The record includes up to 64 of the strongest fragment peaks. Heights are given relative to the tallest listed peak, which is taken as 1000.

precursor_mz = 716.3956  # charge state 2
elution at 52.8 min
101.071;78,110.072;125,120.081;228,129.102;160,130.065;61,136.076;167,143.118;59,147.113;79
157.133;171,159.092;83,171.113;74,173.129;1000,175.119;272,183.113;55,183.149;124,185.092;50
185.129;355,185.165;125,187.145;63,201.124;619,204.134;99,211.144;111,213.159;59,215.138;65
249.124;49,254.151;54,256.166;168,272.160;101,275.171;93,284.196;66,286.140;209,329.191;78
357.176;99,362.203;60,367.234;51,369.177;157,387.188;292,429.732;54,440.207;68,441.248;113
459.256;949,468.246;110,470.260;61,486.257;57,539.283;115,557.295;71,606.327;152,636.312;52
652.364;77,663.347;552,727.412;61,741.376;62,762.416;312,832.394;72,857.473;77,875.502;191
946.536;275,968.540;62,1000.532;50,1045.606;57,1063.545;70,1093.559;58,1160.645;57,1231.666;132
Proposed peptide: TVADVALVGFPSAGK (99%)
PTMs: none | Chemical formula: C65H106N16O20 | Calculated monoisotopic mass: 1430.7769 Da | Precursor error: -0.2 ppm | Intensity explained: 77% | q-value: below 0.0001 | Protein: GTPase Obg (obg, Q0RPF6) | Position in protein: 158-172
Labelled peaks: F immonium at 120.081 | y1-H2O+ at 129.102 | int(VA-CO) at 143.118 | y1+ at 147.113 | int(AL-CO) at 157.133 | int(VA) at 171.113 | a2+ at 173.129 | b2-H2O+ at 183.113 | int(PS) at 185.092 | int(AL) at 185.129 | int(LV-CO) at 185.165 | b2+ at 201.124 | y2+ at 204.134 | int(LV) at 213.159 | b3-H2O+ at 254.151 | b3+ at 272.160 | y3+ at 275.171 | int(VAL) at 284.196 | int(VAD) at 286.140 | int(ADVA) at 357.176 | y4+ at 362.203 | b4-H2O+ at 369.177 | b4+ at 387.188 | y5-H2O+ at 441.248 | y5+ at 459.256 | b5-H2O+ at 468.246 | b5+ at 486.257 | b6-H2O+ at 539.283 | b6+ at 557.295 | y6+ at 606.327 | b7-H2O+ at 652.364 | y7+ at 663.347 | y8+ at 762.416 | y9+ at 875.502 | y10+ at 946.536 | y11+ at 1045.606 | y12+ at 1160.645 | y13+ at 1231.666

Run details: Taxon: Frankia alni ACN14a. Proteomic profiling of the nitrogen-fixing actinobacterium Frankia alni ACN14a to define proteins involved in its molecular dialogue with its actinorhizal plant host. Protease used: trypsin. Instrument for these spectra: Q Exactive.